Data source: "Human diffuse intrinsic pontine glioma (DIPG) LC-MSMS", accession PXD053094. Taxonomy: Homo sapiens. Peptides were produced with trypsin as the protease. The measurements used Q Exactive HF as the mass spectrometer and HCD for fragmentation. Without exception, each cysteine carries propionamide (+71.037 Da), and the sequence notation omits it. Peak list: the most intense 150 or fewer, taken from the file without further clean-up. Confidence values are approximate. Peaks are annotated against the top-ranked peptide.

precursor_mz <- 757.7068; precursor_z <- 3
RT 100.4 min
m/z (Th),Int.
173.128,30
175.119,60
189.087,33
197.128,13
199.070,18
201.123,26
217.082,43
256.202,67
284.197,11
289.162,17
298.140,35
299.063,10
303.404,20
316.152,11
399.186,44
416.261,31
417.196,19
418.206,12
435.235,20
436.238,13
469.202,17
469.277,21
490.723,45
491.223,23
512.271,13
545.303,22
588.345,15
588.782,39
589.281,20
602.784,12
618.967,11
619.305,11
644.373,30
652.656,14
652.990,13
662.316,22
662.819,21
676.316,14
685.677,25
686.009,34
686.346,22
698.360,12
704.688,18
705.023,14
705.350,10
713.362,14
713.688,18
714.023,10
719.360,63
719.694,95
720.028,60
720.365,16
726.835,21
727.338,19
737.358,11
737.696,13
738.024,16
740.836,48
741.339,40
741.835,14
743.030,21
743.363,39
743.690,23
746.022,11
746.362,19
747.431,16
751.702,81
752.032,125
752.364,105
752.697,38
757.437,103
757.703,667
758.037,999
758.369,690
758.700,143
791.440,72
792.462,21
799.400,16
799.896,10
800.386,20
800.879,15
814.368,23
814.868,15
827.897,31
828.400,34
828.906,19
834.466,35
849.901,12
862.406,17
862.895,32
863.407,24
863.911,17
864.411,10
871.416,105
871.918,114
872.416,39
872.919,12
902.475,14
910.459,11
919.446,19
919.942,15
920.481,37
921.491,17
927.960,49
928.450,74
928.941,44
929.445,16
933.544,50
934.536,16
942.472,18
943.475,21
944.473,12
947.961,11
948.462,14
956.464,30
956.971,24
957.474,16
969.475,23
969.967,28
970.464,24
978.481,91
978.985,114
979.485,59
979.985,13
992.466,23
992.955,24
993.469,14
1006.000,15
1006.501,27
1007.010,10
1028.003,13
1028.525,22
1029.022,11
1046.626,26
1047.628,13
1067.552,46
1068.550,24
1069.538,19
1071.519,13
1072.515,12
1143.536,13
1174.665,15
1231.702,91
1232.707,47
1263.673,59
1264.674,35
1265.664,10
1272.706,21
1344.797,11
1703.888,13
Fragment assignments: -
Best candidate: unknown
Neutral mass: 2270.099 Da